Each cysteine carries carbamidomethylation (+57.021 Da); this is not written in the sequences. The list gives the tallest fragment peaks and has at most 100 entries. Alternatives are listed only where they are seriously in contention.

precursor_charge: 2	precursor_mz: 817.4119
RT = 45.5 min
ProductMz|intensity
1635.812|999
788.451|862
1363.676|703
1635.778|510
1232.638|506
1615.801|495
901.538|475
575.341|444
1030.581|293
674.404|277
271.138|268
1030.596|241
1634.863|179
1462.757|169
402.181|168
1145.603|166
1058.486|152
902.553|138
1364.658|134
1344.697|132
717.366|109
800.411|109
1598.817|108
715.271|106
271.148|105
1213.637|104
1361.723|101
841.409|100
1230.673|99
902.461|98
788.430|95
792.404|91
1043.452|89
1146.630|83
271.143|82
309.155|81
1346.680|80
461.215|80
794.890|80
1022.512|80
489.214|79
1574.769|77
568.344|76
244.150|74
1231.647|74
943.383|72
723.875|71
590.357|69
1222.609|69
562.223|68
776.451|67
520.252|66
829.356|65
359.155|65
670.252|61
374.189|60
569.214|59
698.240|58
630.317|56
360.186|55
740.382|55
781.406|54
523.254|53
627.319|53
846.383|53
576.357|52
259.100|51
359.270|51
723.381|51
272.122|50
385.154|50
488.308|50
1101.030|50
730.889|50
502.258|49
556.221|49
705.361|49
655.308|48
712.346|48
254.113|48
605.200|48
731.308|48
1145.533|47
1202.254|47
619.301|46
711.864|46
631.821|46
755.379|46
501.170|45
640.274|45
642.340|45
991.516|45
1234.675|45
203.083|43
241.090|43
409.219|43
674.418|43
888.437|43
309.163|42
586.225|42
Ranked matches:
1. GNVMSN[+0.9840]Q[+0.9840]INVSELVK (confidence 99%)
Calculated monoisotopic mass: 1632.8029 Da
Precursor mass error: +3.9 ppm
Matched intensity: 40%
Bond coverage: 11 of 14
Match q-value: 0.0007
From protein: T9SS C-terminal target domain-containing protein (D1632_17430, A0A3M7L5T4)
Location: 932-946
Species: Chryseobacterium nematophagum
Residues the ladder does not order: G1-N2, L13-K15
Fragment annotation: 788.451 -> y7 | 1363.676 -> y12 | 1232.638 -> y11 | 901.538 -> y8 | 575.341 -> y5 | 1030.581 -> y9 | 674.404 -> y6 | 271.138 -> b3 | 1462.757 -> y13 | 402.181 -> b4 | 1145.603 -> y10 | 715.271 -> b7-H2O | 461.215 -> a5 | 489.214 -> b5 | 943.383 -> b9-NH3 | 374.189 -> a4 | 359.270 -> y3 | 385.154 -> b4-NH3 | 488.308 -> y4 | 254.113 -> b3-NH3 | 586.225 -> b6-H2O

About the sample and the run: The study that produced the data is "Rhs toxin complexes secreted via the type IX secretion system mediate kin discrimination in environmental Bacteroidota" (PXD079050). Taxonomy: Chryseobacterium nematophagum. Experimental condition: material: culture supernatant (secreted proteins); genotype: wild type; time: overnight culture; extract: TCA precipitation. The proteins were cleaved with trypsin. The mass spectrometer was timsTOF HT.